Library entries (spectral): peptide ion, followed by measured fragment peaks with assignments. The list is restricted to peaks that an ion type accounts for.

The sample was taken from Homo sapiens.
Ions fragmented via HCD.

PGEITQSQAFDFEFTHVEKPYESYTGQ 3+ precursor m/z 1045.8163
110.0732	13	imm. H
120.0823	20	imm. F
130.0512	19	y1-NH3
136.0777	14	imm. Y
147.0780	37	y1
155.0830	27	b2
187.0728	16	y2-NH3
204.1003	28	y2
230.1158	10	internal TQ
256.1317	11	a3
261.1268	9	internal PY
284.1270	100	b3
287.1381	5	y3-H2O
305.1484	31	y3
369.2167	42	a4
390.1714	14	internal PYE
397.2118	48	b4
468.2161	13	y4
477.1998	8	internal PYES
480.2511	11	b5-H2O
498.2596	14	b5
555.2480	9	y5
626.3209	18	b6
841.4109	9	b8
912.4516	12	b9
944.4085	29	y8
1072.5067	12	y9
1201.5598	17	y10
1300.6226	11	y11
Chance of being right: 99%

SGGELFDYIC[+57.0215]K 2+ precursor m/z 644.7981
120.0805	10	imm. F
129.1021	13	y1-H2O
130.0860	7	y1-NH3
136.0755	20	imm. Y
145.0607	32	b2
147.1127	14	y1
159.0762	7	internal GE-CO
187.0712	33	internal GE
202.0821	39	b3
215.1392	7	internal EL-CO
243.1339	8	internal EL
244.0924	20	internal GGE
263.1023	10	internal FD
274.1218	8	internal IC[+57.0215]
289.1324	10	y2-H2O
300.1553	12	internal GEL
303.1296	15	a4
307.1431	100	y2
313.1143	9	b4-H2O
331.1244	31	b4
376.1864	14	internal LFD
392.1805	7	internal DYI
420.2270	24	y3
426.1664	21	internal FDY
539.2487	12	internal LFDY
583.2913	20	y4
698.3168	32	y5
845.3851	39	y6
958.4704	19	y7
Chance of being right: 99%